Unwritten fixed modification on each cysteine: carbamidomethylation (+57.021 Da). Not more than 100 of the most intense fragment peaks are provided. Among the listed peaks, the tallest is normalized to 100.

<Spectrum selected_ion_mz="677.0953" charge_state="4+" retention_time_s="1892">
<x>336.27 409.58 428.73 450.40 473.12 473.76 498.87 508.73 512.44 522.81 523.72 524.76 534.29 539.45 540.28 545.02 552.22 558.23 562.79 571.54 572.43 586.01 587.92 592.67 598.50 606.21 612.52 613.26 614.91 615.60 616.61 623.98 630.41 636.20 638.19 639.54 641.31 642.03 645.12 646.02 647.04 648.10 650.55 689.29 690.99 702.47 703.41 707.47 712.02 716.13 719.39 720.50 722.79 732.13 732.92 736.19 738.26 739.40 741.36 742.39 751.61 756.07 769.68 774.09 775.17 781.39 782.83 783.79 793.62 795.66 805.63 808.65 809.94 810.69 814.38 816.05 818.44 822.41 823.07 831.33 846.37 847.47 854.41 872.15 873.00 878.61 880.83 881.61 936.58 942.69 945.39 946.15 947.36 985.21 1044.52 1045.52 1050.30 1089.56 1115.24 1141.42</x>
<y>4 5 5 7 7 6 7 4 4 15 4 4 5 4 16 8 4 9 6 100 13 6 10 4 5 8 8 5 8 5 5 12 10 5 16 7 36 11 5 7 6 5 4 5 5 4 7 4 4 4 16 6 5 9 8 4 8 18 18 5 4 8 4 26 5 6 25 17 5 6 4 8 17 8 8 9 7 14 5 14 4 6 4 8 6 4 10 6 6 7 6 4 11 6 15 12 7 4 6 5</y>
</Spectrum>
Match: M(ox)LSKNEPEVAKPHSPPEETSISGPK (prob. 0.99)
Theoretical neutral mass: 2704.3378 Da
Precursor error: +5.3 ppm
Explained intensity: 35%
Cleavages seen: 9 of 24
From protein: Cardiomyopathy-associated protein 5 (Cmya5, Q70KF4)
Protein's organism: Mus musculus
Measured neutral mass: 2704.352 Da
Order taken from the database: M1-E6, P7-E8, V9-A10, P12-H13, T19-K25
Explained peaks:
522.81  b9 2+ or y10 2+
558.23  b10 2+
571.54  y11 2+
587.92  y17 3+
689.29  y7
719.39  b6
720.50  b6 isotope
732.13  y14 2+
739.40  b13 2+
774.09  b14-H2O 2+
782.83  b14 2+
818.44  y8
822.41  b15-H2O 2+ or y16-H2O 2+
831.33  b15 2+ or y16 2+
880.83  y17 2+
947.36  y9
1044.52  y10 or b9

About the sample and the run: The specimen is from Mus musculus. Experimental condition: material: heart ventricle lysate. For digestion, trypsin was used. MS/MS on LTQ Orbitrap Discovery, fragmentation by CID. Expect fragment mass errors of up to 0.5 m/z.